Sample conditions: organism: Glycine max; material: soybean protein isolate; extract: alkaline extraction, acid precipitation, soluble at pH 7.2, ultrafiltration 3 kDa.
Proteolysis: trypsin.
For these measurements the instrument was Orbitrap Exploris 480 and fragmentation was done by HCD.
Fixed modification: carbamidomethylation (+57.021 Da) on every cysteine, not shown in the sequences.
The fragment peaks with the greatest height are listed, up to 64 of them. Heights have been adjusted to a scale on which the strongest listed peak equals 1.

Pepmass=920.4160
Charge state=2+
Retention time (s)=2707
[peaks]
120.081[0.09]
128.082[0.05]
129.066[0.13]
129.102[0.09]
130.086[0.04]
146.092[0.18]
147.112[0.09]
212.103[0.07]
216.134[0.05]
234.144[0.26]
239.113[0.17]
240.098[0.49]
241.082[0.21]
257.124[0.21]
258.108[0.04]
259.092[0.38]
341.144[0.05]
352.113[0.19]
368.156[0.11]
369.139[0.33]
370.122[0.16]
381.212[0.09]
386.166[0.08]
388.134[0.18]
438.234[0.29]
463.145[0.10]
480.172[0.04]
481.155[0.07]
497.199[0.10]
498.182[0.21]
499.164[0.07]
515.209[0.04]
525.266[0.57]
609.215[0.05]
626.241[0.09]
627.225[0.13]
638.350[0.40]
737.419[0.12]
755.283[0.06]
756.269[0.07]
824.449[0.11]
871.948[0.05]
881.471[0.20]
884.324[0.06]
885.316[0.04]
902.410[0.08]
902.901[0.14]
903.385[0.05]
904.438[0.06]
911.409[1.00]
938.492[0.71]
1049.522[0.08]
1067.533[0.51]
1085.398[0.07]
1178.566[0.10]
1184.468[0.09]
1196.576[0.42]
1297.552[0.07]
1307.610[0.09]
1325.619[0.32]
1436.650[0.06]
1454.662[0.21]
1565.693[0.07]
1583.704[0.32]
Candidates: {"QQEEEEEGGSVLSGFSK": "99%"}
Modifications: none
Molecular formula: C76H118N20O33
Theoretical neutral mass: 1838.8170 Da
Precursor mass error: +0.2 ppm
Intensity explained: 87%
Bond coverage: 15 of 16
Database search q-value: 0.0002
From protein: Glycinin G4 (GY4, P02858)
Protein positions: 219-235
Protein's organism: Glycine max
Cleavage: one end was not made by the enzyme
Assigned peaks:
  147.112 y1 +K
  234.144 y2 +S
  381.212 y3 +F
  438.234 y4 +G
  525.266 y5 +S
  638.350 y6 +L
  737.419 y7 +V
  824.449 y8 +S
  881.471 y9 +G
  938.492 y10 +G
  1067.533 y11 +E
  1196.576 y12 +E
  1325.619 y13 +E
  1454.662 y14 +E
  1583.704 y15 +E
  257.124 b2 +QQ
  386.166 b3 +E
  515.209 b4 +E
  129.102 y1-H2O
  130.086 y1-NH3
  216.134 y2-H2O
  1049.522 y11-H2O
  1178.566 y12-H2O
  1307.610 y13-H2O
  1436.650 y14-H2O
  1565.693 y15-H2O
  239.113 b2-H2O
  240.098 b2-NH3
  368.156 b3-H2O
  369.139 b3-NH3
  497.199 b4-H2O
  498.182 b4-NH3
  626.241 b5-H2O
  627.225 b5-NH3
  755.283 b6-H2O
  756.269 b6-NH3
  884.324 b7-H2O
  885.316 b7-NH3
  1085.398 b10-H2O
  1184.468 b11-H2O
  1297.552 b12-H2O
  911.409 parent-H2O++
  241.082 internal EE-H2O
  258.108 internal QE
  259.092 internal EE
  370.122 internal EEE-H2O
  388.134 internal EEE
  120.081 immonium F